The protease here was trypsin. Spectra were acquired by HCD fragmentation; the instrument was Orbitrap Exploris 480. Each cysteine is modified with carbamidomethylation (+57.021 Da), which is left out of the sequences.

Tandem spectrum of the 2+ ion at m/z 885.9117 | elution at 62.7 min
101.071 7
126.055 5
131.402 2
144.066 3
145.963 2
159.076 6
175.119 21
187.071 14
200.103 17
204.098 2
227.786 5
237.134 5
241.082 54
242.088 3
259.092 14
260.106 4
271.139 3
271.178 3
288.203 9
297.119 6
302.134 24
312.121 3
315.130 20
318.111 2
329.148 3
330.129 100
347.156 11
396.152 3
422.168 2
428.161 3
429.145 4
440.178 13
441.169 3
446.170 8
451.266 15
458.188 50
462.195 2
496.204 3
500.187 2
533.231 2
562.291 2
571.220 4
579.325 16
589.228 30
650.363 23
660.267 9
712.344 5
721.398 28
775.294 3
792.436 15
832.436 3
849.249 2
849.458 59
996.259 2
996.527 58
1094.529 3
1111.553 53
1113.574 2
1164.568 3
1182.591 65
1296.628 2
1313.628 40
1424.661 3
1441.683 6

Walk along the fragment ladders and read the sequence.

Precursor at m/z 885.9117 and 2+, hence neutral mass 1769.809 Da.

y ladder as read from the C-terminus, with water plus a proton (19.018) as the base:
y1 175.119: +156.101 = R
y2 288.203: +113.084 = L/I
y3 451.266: +163.063 = Y
y4 579.325: +128.059 = Q
y5 650.363: +71.038 = A
y6 721.398: +71.035 = A
y7 792.436: +71.038 = A
y8 849.458: +57.022 = G
y9 996.527: +147.069 = F
y10 1111.553: +115.026 = D
y11 1182.591: +71.038 = A
y12 1313.628: +131.037 = M
y13 1441.683: +128.055 = Q
Mass difference, last y ion to MH+: 329.13 = a gap (residues unknown)

Take a proton (1.007) as the start and read the b series from the N-terminus:
b1 144.066: +143.059 = T with the terminal +42.01
b2 259.092: +115.026 = D
b3 330.129: +71.037 = A
b4 458.188: +128.059 = Q
b5 589.228: +131.040 = M
b6 660.267: +71.039 = A
b7 775.294: +115.027 = D

The assignment is (ac)-TDAQMADFGAAAQYLR, and calculation gives its mass as 1769.804 Da. The ladders do not distinguish L from I.

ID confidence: near certain
Assignments:
  175.12 y1
  288.20 y2
  451.27 y3
  579.33 y4
  650.36 y5
  721.40 y6
  792.44 y7
  849.46 y8
  996.53 y9
  1111.55 y10
  1182.59 y11
  1313.63 y12
  1441.68 y13
  144.07 b1
  259.09 b2
  330.13 b3
  458.19 b4
  589.23 b5
  660.27 b6
  775.29 b7
  271.18 y2-NH3
  832.44 y8-NH3
  1094.53 y10-NH3
  1424.66 y13-NH3
  712.34 y13-H2O²⁺
  241.08 b2-H2O
  312.12 b3-H2O
  440.18 b4-H2O
  571.22 b5-H2O
  302.13 a3
  159.08 int. DA-CO
  187.07 int. DA
  200.10 int. AQ
  260.11 int. QM
  271.14 int. AAQ
  315.13 int. DAQ
  318.11 int. MAD
  446.17 int. DAQM
  101.07 imm Q